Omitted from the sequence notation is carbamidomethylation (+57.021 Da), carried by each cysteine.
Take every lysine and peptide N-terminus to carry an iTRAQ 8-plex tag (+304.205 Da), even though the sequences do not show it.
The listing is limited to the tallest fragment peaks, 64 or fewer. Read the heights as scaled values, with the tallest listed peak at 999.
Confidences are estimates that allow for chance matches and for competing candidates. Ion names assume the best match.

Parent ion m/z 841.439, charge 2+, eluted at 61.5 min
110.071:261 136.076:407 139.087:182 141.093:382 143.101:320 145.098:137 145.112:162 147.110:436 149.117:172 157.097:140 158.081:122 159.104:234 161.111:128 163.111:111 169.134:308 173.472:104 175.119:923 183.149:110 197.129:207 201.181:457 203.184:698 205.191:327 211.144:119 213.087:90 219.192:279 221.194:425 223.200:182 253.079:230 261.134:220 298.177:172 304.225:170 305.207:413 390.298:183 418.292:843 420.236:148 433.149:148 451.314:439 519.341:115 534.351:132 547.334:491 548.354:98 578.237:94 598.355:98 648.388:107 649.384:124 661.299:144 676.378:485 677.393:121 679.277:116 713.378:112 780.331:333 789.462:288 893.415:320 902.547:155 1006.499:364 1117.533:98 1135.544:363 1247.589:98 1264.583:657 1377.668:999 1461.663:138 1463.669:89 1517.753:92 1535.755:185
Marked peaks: 175.12 (y1 +R) | 578.24 (y4 +QCD) | 679.28 (y5 +T) | 780.33 (y6 +T) | 893.42 (y7 +L) | 1006.50 (y8 +L) | 1135.54 (y9 +E) | 1264.58 (y10 +E) | 418.29 (b1 +L) | 547.33 (b2 +E) | 676.38 (b3 +E) | 789.46 (b4 +L) | 902.55 (b5 +L) | 433.15 (y3-17) | 1117.53 (y9-18) | 390.30 (a1) | 519.34 (a2) | 648.39 (a3)
First choice: LEELLTTQCDR - 99%
Modifications: only the fixed ones
Theoretical neutral mass: 1680.8659 Da
Share of listed intensity explained: 36%
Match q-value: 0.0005
Neutral mass: 1680.863 Da
Residues whose order the peaks leave open: Q8-D10

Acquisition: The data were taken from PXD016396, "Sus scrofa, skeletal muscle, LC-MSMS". The biological source of the sample is Sus scrofa domesticus. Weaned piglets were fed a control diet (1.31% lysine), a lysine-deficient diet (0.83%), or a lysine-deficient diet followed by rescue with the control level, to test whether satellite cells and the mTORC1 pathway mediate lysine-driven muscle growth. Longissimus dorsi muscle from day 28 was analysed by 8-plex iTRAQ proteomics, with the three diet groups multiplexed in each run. Conditions of this sample: run type: fraction series; strain: Duroc x Landrace x Large White crossbred; material: longissimus dorsi skeletal muscle; multiplexed diets: control (1.31% lysine), lysine deficiency (0.83% lysine), lysine rescue, pooled reference; fraction: 12. Protease used: trypsin. The peptide ions were fragmented by HCD; the mass spectrometer was Orbitrap Fusion.